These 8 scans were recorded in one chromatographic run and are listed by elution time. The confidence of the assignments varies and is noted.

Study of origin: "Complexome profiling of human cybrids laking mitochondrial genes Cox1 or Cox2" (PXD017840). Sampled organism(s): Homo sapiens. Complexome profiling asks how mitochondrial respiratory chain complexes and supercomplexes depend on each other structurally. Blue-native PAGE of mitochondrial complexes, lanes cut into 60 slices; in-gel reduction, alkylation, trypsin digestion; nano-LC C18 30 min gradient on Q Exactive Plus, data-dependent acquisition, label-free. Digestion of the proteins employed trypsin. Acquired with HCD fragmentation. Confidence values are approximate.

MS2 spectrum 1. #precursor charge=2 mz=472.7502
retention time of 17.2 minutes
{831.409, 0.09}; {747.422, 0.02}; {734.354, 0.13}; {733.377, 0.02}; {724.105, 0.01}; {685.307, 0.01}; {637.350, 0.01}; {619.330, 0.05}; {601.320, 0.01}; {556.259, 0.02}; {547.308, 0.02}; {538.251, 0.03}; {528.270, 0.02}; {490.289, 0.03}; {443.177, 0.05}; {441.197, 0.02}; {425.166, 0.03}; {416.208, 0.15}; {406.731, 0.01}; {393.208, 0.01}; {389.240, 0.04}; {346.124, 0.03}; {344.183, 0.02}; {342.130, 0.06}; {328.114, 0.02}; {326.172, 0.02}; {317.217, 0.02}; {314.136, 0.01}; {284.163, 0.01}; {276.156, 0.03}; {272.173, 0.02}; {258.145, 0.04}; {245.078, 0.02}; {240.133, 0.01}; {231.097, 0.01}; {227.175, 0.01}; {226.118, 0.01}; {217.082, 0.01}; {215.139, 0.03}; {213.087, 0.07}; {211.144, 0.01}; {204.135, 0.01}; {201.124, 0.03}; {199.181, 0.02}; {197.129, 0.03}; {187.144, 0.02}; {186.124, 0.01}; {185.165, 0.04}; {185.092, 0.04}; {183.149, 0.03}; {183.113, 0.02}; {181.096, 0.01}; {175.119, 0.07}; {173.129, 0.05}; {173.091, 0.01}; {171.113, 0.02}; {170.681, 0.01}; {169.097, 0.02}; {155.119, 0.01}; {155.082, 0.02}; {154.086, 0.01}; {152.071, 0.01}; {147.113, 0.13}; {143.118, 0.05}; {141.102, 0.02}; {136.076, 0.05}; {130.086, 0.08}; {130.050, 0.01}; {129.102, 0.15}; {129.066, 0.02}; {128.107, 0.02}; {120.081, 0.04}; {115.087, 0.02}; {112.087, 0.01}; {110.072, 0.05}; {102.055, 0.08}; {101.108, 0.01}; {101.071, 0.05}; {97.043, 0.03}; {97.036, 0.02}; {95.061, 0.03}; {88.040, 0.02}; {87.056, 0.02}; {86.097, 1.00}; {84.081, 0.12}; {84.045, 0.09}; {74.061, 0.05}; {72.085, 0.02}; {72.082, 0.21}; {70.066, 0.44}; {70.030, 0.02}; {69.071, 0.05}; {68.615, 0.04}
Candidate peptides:
1. IPDETLEK (confidence 0.99)
Monoisotopic mass: 943.4862 Da; Error: -0.4 ppm; Backbone bonds with an ion: 7 of 7; Species: Homo sapiens; Order taken from the database: none
Matched peaks:
| m/z | ion |
|---|---|
| 147.113 | y1 |
| 276.156 | y2 |
| 389.240 | y3 |
| 490.289 | y4 |
| 619.330 | y5 |
| 734.354 | y6 |
| 831.409 | y7 |
| 416.208 | y7²⁺ |
| 211.144 | b2 |
| 326.172 | b3 |
| 556.259 | b5 |
| 129.102 | y1-H2O |
| 130.086 | y1-NH3 |
| 258.145 | y2-H2O |
| 601.320 | y5-H2O |
| 538.251 | b5-H2O |
| 183.149 | a2 |
| 528.270 | a5 |
| 185.092 | PD-CO internal |
| 187.144 | TL-CO internal |
| 197.129 | TL-H2O internal |
| 213.087 | PD internal |
| 215.139 | TL internal |
| 217.082 | DE-CO internal |
| 231.097 | ET internal |
| 245.078 | DE internal |
| 328.114 | DET-H2O internal |
| 342.130 | PDE internal |
| 344.183 | ETL internal |
| 346.124 | DET internal |
| 443.177 | PDET internal |
| 685.307 | PDETLE internal |
| 70.066 | immonium P |
| 74.061 | immonium T |
| 84.045 | immonium E-H2O |
| 84.081 | immonium K-NH3 |
| 86.097 | immonium L/I |
| 88.040 | immonium D |
| 101.108 | immonium K |
| 102.055 | immonium E |

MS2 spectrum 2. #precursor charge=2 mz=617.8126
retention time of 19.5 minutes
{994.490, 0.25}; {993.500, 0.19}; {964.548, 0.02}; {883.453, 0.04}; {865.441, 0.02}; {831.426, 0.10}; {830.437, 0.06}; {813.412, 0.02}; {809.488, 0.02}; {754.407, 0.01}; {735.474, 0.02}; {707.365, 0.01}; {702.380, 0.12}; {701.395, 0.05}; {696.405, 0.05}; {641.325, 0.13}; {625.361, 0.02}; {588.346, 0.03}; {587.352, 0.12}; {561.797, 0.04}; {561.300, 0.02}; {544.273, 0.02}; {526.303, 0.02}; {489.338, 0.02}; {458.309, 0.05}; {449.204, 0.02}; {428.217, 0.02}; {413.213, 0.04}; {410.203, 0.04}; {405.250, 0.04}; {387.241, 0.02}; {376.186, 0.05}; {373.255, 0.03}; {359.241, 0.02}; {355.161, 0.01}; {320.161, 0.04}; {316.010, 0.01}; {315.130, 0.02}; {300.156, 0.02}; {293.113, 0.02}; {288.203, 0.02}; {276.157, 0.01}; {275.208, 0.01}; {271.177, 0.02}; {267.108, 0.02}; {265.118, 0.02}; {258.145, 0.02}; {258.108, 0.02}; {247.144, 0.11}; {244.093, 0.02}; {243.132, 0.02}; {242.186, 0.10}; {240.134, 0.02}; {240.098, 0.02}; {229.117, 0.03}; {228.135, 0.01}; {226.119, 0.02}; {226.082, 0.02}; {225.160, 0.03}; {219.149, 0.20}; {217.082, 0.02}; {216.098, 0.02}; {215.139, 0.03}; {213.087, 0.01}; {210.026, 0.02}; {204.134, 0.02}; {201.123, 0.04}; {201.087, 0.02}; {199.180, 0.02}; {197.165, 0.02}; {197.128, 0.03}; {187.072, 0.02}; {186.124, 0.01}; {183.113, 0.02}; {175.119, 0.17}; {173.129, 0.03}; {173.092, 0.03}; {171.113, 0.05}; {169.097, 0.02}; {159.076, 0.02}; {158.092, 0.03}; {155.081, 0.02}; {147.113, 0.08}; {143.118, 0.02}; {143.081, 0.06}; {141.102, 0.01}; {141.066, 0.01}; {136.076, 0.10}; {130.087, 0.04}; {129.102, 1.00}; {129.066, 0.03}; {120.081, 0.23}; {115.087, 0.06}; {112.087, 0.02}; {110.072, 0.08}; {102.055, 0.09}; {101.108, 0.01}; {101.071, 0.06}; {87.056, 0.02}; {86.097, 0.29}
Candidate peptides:
1. KASSWNREEK (confidence 0.90)
Monoisotopic mass: 1233.6102 Da; Error: +0.4 ppm; Backbone bonds with an ion: 4 of 9; Species: Homo sapiens; Order taken from the database: K1-N6
Matched peaks:
| m/z | ion |
|---|---|
| 147.113 | y1 |
| 276.157 | y2 |
| 561.300 | y4 |
| 830.437 | b7 |
| 129.102 | y1-H2O |
| 130.087 | y1-NH3 |
| 258.145 | y2-H2O |
| 544.273 | y4-NH3 |
| 183.113 | b2-NH3 |
| 813.412 | b7-NH3 |
| 101.108 | a1 |
| 87.056 | immonium N |
| 102.055 | immonium E |
| 112.087 | immonium R-NH3 |

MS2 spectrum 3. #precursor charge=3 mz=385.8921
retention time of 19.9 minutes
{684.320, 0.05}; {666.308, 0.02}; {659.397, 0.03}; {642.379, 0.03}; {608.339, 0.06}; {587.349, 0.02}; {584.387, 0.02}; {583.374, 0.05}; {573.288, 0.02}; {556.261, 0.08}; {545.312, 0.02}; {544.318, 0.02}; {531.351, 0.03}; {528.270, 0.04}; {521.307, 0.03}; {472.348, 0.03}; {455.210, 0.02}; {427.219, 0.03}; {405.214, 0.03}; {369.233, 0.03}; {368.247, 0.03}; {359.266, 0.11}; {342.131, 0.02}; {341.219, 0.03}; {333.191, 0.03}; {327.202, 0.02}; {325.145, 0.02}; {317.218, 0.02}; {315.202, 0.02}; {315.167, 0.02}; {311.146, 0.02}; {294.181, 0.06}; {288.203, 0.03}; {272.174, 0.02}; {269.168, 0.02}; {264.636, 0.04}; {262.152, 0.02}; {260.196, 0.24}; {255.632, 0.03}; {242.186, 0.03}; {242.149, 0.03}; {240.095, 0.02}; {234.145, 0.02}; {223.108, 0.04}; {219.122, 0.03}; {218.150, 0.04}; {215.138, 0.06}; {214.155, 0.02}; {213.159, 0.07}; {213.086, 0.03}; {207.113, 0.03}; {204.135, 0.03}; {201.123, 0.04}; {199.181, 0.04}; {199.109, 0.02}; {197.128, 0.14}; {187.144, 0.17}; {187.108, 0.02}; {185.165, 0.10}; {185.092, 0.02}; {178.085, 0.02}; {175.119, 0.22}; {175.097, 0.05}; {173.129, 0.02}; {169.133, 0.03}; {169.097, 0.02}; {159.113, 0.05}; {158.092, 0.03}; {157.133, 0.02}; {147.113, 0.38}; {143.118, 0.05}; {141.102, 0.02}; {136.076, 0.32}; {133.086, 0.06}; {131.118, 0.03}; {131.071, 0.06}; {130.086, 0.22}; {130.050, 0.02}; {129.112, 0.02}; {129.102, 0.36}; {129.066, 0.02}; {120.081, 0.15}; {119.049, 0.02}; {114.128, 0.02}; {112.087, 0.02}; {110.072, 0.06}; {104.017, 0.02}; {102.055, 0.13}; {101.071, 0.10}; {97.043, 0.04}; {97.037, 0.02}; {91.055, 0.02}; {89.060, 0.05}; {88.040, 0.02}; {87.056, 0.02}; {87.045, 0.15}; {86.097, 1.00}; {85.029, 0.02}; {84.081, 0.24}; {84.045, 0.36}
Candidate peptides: not identified

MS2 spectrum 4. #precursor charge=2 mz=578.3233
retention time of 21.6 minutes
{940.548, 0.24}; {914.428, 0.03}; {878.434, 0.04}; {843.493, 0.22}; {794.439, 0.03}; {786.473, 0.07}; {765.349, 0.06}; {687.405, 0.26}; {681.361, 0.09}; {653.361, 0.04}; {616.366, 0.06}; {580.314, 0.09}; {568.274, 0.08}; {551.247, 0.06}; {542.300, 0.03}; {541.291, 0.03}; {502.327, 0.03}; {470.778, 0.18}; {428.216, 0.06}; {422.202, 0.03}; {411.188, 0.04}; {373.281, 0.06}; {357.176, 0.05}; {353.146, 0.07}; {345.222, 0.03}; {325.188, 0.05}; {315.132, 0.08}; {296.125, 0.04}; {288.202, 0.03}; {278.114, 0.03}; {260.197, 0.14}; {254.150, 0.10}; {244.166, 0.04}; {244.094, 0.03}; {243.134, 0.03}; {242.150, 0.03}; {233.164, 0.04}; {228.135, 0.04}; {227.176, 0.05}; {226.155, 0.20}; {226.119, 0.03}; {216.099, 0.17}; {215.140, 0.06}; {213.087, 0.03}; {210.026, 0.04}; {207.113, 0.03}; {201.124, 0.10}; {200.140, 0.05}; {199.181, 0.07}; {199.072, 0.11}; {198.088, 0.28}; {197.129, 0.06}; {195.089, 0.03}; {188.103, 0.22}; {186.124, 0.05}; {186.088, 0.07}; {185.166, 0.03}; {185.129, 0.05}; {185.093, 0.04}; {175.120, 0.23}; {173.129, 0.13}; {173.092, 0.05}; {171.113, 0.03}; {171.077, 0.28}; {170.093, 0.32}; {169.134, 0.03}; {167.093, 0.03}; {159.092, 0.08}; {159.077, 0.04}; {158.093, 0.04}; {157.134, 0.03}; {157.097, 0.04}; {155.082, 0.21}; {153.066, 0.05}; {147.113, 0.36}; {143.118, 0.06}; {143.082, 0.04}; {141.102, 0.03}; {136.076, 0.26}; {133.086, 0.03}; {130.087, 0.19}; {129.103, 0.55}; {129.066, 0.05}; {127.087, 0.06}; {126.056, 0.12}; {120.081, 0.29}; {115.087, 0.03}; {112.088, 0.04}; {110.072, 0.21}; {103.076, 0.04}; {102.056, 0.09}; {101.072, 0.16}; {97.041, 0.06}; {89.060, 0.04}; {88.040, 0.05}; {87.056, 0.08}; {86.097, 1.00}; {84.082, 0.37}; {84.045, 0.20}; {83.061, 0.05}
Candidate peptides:
1. QSPGVANELLK (confidence 0.99)
Monoisotopic mass: 1154.6295 Da; Error: +2.2 ppm; Backbone bonds with an ion: 9 of 10; Species: Homo sapiens; Order taken from the database: Q1-S2
Matched peaks:
| m/z | ion |
|---|---|
| 147.113 | y1 |
| 260.197 | y2 |
| 373.281 | y3 |
| 502.327 | y4 |
| 616.366 | y5 |
| 687.405 | y6 |
| 786.473 | y7 |
| 843.493 | y8 |
| 940.548 | y9 |
| 470.778 | y9²⁺ |
| 216.099 | b2 |
| 129.103 | y1-H2O |
| 130.087 | y1-NH3 |
| 198.088 | b2-H2O |
| 199.072 | b2-NH3 |
| 296.125 | b3-NH3 |
| 353.146 | b4-NH3 |
| 765.349 | b8-H2O |
| 878.434 | b9-H2O |
| 101.072 | a1 |
| 188.103 | a2 |
| 228.135 | GVA internal |
| 254.150 | PGV internal |
| 315.132 | ANE internal |
| 325.188 | PGVA internal |
| 357.176 | NEL internal |
| 428.216 | ANEL internal |
| 568.274 | PGVANE internal |
| 84.045 | immonium E-H2O |
| 84.082 | immonium K-NH3 |
| 86.097 | immonium L/I |
| 87.056 | immonium N |
| 102.056 | immonium E |

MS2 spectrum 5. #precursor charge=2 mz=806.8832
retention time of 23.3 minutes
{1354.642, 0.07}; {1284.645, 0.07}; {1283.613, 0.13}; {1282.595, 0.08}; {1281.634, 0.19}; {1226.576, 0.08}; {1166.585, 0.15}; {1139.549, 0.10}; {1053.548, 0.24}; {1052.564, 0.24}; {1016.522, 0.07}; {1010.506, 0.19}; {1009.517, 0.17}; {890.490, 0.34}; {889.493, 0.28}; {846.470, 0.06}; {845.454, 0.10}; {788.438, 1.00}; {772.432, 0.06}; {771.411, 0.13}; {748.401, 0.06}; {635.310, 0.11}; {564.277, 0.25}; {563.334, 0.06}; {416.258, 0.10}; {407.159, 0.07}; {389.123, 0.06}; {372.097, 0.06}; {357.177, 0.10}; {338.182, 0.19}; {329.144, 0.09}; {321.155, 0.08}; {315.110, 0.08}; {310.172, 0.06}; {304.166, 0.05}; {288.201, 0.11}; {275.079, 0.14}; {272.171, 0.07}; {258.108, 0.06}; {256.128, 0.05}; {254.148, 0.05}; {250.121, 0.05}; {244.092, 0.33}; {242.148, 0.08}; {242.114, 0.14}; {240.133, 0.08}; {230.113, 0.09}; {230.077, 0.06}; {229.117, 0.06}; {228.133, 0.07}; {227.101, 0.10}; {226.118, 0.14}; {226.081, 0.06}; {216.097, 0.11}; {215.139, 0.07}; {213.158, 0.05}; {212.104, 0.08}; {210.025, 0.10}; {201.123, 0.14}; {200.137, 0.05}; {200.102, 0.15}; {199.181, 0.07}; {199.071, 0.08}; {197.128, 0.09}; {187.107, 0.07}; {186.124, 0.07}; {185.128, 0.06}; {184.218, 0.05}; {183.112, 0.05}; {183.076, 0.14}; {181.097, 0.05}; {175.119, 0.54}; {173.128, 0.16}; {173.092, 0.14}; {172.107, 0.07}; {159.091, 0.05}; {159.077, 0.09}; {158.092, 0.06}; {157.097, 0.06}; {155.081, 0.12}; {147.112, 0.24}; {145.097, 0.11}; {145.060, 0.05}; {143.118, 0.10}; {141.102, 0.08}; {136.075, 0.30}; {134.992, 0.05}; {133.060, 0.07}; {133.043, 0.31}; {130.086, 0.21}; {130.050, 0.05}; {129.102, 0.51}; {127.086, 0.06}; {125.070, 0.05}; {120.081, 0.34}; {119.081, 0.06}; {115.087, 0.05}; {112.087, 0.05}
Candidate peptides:
1. SATAGSEGGFLAPEYR (confidence 0.95)
Monoisotopic mass: 1611.7529 Da; Error: -0.7 ppm; Backbone bonds with an ion: 8 of 15; Species: Homo sapiens; Order taken from the database: S1-A2, T3-A4, G5-E7, G8-F10, P13-E14
Matched peaks:
| m/z | ion |
|---|---|
| 175.119 | y1 |
| 338.182 | y2 |
| 564.277 | y4 |
| 635.310 | y5 |
| 748.401 | y6 |
| 1009.517 | y9 |
| 1282.595 | y12 |
| 159.077 | b2 |
| 158.092 | y1-NH3 |
| 321.155 | y2-NH3 |
| 242.114 | b3-H2O |
| 112.087 | immonium R-NH3 |
| 120.081 | immonium F |
| 136.075 | immonium Y |
Further peaks fit a co-eluting peptide: ATC(+57.02)NNYTPQFQLR, 2+, precursor 806.88. Ions: b2 173.092, y2 288.201, y3 416.258, y4 563.334, y6 788.438, y7 889.493

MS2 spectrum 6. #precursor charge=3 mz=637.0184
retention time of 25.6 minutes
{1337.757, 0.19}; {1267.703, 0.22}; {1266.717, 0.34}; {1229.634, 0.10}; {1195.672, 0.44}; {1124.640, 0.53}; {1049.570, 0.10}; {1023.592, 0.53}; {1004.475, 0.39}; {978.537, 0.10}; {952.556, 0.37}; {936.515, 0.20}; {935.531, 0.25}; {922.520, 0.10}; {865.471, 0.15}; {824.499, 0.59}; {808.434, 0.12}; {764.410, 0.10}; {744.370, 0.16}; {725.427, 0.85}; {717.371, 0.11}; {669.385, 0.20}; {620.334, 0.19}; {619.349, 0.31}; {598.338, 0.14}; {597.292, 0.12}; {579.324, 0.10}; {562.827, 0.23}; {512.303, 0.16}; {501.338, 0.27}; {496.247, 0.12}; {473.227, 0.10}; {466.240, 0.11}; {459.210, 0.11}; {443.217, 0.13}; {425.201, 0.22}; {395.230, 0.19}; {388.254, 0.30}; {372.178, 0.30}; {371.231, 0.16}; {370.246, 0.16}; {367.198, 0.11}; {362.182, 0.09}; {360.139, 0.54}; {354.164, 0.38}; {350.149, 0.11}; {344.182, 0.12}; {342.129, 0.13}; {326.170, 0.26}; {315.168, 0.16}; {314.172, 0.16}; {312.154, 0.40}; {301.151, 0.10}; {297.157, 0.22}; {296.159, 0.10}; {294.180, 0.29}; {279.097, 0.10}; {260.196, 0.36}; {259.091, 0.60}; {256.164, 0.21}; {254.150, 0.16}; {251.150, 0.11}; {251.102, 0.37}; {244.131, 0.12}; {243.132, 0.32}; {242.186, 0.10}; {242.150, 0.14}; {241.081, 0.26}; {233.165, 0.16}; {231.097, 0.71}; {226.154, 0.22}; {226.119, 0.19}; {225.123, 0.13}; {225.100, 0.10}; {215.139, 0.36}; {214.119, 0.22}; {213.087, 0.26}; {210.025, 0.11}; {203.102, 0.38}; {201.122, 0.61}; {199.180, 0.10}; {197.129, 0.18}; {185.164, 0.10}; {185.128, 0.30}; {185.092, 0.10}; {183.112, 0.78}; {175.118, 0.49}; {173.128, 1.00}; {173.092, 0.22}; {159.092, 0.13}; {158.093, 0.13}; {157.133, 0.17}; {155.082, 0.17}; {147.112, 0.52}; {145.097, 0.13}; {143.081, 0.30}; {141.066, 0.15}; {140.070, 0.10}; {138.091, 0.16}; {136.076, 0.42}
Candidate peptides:
1. VTEELAAATAQVSHLQLK (confidence 0.99)
Monoisotopic mass: 1908.0316 Da; Error: +0.9 ppm; Backbone bonds with an ion: 14 of 17; Species: Homo sapiens; Order taken from the database: V1-T2, S13-H14
Matched peaks:
| m/z | ion |
|---|---|
| 147.112 | y1 |
| 260.196 | y2 |
| 388.254 | y3 |
| 501.338 | y4 |
| 725.427 | y6 |
| 824.499 | y7 |
| 952.556 | y8 |
| 1023.592 | y9 |
| 512.303 | y9²⁺ |
| 1124.640 | y10 |
| 562.827 | y10²⁺ |
| 1195.672 | y11 |
| 598.338 | y11²⁺ |
| 1266.717 | y12 |
| 1337.757 | y13 |
| 669.385 | y13²⁺ |
| 201.122 | b2 |
| 459.210 | b4 |
| 242.186 | y2-H2O |
| 370.246 | y3-H2O |
| 371.231 | y3-NH3 |
| 935.531 | y8-NH3 |
| 183.112 | b2-H2O |
| 312.154 | b3-H2O |
| 173.128 | a2 |
| 214.119 | AAA internal |
| 226.119 | AAT-H2O internal |
| 244.131 | AAT internal |
| 256.164 | LAA internal |
| 296.159 | ELA-H2O internal |
| 297.157 | QVS-H2O internal |
| 301.151 | TAQ internal |
| 314.172 | ELA internal |
| 315.168 | QVS internal |
| 342.129 | TEE-H2O internal |
| 354.164 | EEL-H2O internal |
| 360.139 | TEE internal |
| 372.178 | EEL internal |
| 466.240 | SHLQ internal |

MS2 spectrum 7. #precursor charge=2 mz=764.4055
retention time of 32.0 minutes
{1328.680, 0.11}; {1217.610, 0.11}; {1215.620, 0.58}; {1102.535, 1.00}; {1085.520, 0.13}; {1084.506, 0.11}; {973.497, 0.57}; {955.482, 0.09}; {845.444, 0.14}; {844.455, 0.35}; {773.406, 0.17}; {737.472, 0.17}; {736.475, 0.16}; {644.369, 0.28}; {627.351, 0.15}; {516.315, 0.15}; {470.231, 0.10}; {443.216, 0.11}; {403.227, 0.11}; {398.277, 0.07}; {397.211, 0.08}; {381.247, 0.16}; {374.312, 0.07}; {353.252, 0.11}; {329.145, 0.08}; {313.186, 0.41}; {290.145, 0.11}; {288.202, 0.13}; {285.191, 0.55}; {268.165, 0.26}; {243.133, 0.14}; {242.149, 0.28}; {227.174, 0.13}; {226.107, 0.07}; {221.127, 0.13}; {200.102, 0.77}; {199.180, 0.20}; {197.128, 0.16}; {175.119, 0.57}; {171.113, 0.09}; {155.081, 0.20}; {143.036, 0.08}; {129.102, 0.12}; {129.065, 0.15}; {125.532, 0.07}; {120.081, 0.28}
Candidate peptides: unassigned

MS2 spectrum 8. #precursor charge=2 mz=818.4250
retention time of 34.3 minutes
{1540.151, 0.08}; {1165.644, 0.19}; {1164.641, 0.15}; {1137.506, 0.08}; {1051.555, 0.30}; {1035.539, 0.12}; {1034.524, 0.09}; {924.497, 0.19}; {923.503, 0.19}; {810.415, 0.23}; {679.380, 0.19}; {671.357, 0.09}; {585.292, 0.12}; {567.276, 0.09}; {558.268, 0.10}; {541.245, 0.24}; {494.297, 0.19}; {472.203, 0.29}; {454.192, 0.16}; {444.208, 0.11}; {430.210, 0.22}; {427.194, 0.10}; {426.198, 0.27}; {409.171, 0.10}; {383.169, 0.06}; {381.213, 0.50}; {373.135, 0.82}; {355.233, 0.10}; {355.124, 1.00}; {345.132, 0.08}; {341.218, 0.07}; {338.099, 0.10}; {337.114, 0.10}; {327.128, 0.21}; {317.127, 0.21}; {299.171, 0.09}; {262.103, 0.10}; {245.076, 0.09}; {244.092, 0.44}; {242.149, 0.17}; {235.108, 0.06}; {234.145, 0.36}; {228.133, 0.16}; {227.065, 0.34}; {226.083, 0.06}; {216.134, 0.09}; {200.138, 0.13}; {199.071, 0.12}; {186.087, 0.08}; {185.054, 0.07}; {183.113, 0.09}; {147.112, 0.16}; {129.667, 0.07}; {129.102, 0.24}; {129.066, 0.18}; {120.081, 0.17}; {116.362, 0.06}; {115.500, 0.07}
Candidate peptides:
1. EDQVIQLMNAIFSK (confidence 0.99)
Monoisotopic mass: 1634.8338 Da; Error: +1.0 ppm; Backbone bonds with an ion: 11 of 13; Species: Homo sapiens; Order taken from the database: E1-D2, N9-A10
Matched peaks:
| m/z | ion |
|---|---|
| 147.112 | y1 |
| 234.145 | y2 |
| 381.213 | y3 |
| 494.297 | y4 |
| 679.380 | y6 |
| 810.415 | y7 |
| 923.503 | y8 |
| 1051.555 | y9 |
| 1164.641 | y10 |
| 245.076 | b2 |
| 373.135 | b3 |
| 472.203 | b4 |
| 585.292 | b5 |
| 129.102 | y1-H2O |
| 216.134 | y2-H2O |
| 1034.524 | y9-NH3 |
| 227.065 | b2-H2O |
| 355.124 | b3-H2O |
| 454.192 | b4-H2O |
| 567.276 | b5-H2O |
| 444.208 | a4 |
| 186.087 | NA internal |
| 200.138 | QV-CO internal |
| 228.133 | QV internal |
| 235.108 | FS internal |
| 242.149 | IQ internal |
| 244.092 | DQ internal |
| 299.171 | NAI internal |
| 317.127 | MNA internal |
| 341.218 | QVI internal |
| 355.233 | IQL internal |
| 430.210 | LMNA internal |
| 120.081 | immonium F |
| 1165.644 | y10 13C |